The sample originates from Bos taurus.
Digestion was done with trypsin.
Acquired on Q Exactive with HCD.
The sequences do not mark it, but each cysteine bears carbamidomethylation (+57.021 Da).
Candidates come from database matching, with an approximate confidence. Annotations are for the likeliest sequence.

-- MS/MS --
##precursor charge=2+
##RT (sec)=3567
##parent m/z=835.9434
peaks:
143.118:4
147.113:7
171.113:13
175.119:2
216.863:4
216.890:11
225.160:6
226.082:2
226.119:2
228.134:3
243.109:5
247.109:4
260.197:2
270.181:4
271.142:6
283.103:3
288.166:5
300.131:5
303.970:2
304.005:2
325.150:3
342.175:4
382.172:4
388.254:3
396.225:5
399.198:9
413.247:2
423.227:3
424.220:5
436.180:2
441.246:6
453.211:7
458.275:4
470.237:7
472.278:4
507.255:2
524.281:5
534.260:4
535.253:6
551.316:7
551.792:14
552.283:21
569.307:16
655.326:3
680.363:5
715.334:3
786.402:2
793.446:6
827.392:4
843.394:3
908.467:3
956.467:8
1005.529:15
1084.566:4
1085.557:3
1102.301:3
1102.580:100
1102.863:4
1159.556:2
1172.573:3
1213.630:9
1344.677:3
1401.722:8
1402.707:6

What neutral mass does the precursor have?
First m/z − 1.00728, then × 2: 1669.872 Da.

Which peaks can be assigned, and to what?
147.113,y1 +K
260.197,y2 +I
388.254,y3 +Q
551.316,y4 +Y
680.363,y5 +E
793.446,y6 +I
908.467,y7 +D
1005.529,y8 +P
1102.580,y9 +P
551.792,y9++
1344.677,y11 +NQ
786.402,y14++ +AVG
171.113,b2 +VA
270.181,b3 +V
441.246,b5 +GN
569.307,b6 +Q
1084.566,y9-H2O
1085.557,y9-NH3
424.220,b5-NH3
552.283,b6-NH3
143.118,a2
226.119,internal-QP
228.134,internal-AVG
243.109,internal-NQ
271.142,internal-VGN
300.131,internal-GNQ
342.175,internal-AVGN
399.198,internal-VGNQ
423.227,internal-PPDI
715.334,internal-PPDIEY

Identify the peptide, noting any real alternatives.
VAVGNQPPDIEYQIK
How sure: 99%

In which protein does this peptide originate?
Interferon-induced GTP-binding protein Mx1 (MX1, P79135), residues 174 to 188.

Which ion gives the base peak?
m/z: 1102.580 | Ion: y9 | Description: the last 9 residues (PPDIEYQIK), charge 1+

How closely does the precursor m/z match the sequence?
Using the theoretical m/z of 835.9410, one obtains an error of +2.8 ppm.